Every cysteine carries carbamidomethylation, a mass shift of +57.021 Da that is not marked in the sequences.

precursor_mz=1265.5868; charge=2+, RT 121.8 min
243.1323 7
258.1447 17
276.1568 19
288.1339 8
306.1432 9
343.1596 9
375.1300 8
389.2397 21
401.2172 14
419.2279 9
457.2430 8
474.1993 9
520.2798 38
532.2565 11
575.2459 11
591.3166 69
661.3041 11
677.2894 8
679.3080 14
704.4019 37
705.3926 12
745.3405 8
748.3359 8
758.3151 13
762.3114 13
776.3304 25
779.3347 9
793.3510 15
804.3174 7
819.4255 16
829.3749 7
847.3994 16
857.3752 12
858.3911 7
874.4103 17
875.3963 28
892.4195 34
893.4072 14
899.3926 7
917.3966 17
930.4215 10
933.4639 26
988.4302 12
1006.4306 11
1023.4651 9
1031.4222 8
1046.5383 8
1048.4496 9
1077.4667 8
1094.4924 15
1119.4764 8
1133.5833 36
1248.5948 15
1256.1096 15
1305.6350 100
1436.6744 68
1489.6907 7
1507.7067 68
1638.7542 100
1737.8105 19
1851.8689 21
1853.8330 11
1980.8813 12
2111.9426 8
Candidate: LGFTMENVMAMGDSLNDIAMIEK (confidence 0.99)
Calculated mass: 2529.1623 Da; Bond coverage: 18 of 22; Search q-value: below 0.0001; Protein: Phosphoglycolate phosphatase (BATR1942_20735, A0ABM5M4H1); Protein positions: 188-210; Precursor neutral mass: 2529.159 Da
Identified fragments: 276.1568 is y(2); 389.2397 is y(3); 520.2798 is y(4); 591.3166 is y(5); 704.4019 is y(6); 819.4255 is y(7); 933.4639 is y(8); 1046.5383 is y(9); 1133.5833 is y(10); 1248.5948 is y(11); 1305.6350 is y(12); 1436.6744 is y(13); 1507.7067 is y(14); 1638.7542 is y(15); 1737.8105 is y(16); 1851.8689 is y(17); 1980.8813 is y(18); 2111.9426 is y(19); 419.2279 is b(4); 679.3080 is b(6); 793.3510 is b(7); 892.4195 is b(8); 1023.4651 is b(9); 1094.4924 is b(10); 258.1447 is y(2)-H2O; 1489.6907 is y(14)-H2O; 745.3405 is y(14)-H2O²⁺; 401.2172 is b(4)-H2O; 532.2565 is b(5)-H2O; 661.3041 is b(6)-H2O; 776.3304 is b(7)-NH3; 874.4103 is b(8)-H2O; 875.3963 is b(8)-NH3; 1006.4306 is b(9)-NH3; 1077.4667 is b(10)-NH3; 243.1323 is internal IE; 288.1339 is internal GFT-H2O; 306.1432 is internal GFT; 343.1596 is internal ENV; 375.1300 is internal MEN; 474.1993 is internal MENV

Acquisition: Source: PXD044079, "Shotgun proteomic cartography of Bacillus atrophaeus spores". The sample under study is from Bacillus atrophaeus ATCC 9372. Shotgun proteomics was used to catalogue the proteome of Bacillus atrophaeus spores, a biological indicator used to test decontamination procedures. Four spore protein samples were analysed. Conditions of this sample: strain: ATCC 9372; material: spores; extract: SDS-PAGE single band, trypsin digest. Protease used: trypsin. MS used: Q Exactive HF.